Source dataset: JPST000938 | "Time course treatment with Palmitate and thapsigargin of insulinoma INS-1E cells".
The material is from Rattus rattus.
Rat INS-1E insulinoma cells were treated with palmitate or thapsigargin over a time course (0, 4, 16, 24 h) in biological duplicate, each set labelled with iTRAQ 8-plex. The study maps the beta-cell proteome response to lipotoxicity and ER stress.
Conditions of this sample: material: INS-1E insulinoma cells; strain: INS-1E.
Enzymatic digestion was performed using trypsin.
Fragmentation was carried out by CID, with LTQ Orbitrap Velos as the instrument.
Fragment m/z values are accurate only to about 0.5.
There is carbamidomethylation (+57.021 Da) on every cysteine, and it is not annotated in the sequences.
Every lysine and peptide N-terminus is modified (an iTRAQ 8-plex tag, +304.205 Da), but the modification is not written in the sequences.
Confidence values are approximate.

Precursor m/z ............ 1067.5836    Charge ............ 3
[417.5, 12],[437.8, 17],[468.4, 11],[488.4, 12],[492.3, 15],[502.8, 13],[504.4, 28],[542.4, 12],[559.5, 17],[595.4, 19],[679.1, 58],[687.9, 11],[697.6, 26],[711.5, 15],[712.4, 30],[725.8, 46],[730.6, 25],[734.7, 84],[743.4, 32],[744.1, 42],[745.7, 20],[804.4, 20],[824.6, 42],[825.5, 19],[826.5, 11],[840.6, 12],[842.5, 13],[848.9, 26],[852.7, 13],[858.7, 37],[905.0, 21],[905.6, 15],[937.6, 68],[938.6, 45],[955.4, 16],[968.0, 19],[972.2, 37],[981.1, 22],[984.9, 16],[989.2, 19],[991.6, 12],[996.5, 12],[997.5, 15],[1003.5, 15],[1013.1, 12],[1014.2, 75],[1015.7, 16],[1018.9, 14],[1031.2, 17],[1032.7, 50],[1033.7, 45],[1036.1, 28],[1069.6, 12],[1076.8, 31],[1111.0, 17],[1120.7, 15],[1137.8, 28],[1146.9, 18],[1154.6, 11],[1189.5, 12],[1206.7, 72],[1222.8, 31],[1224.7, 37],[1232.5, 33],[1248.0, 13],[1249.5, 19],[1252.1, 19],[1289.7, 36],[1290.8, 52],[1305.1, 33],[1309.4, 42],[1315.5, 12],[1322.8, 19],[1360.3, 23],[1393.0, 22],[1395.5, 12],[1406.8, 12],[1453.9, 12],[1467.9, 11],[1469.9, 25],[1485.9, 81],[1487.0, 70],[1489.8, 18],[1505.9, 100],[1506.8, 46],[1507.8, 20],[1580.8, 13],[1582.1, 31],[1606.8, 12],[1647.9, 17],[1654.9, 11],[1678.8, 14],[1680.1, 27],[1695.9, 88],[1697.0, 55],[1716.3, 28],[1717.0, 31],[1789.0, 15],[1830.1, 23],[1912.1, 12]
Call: YQDLLISSPALPLPVGSLSSQPESLER, 99%
Mods: only the fixed ones | Precursor mass error: +0.2 ppm | Intensity explained: 43% | Source protein: 2-(3-amino-3-carboxypropyl)histidine synthase subunit 2 (Dph2, Q568Y2) | Observed mass: 3199.729 Da
Marked peaks: 417.5 = y3, 504.4 = y4, 730.6 = y6, 1232.5 = y11, 1289.7 = y12, 1485.9 = y14, 743.4 = y14++, 1695.9 = y16, 905.0 = y17++, 989.2 = y19++, 1189.5 = y23++, 468.4 = b1, 711.5 = b3, 824.6 = b4, 937.6 = b5, 1137.8 = b7, 1224.7 = b8, 1505.9 = b11, 1912.1 = b15, 712.4 = y6-H2O, 1120.7 = b7-NH3, 1206.7 = b8-H2O, 858.7 = b13++ or y7, 1032.7 = y20++ or y9, 1393.0 = b24++ or b10, 825.5 = b4 iso1, 938.6 = b5 iso1, 1487.0 = y14 iso1, 1506.8 = b11 iso1, 1697.0 = y16 iso1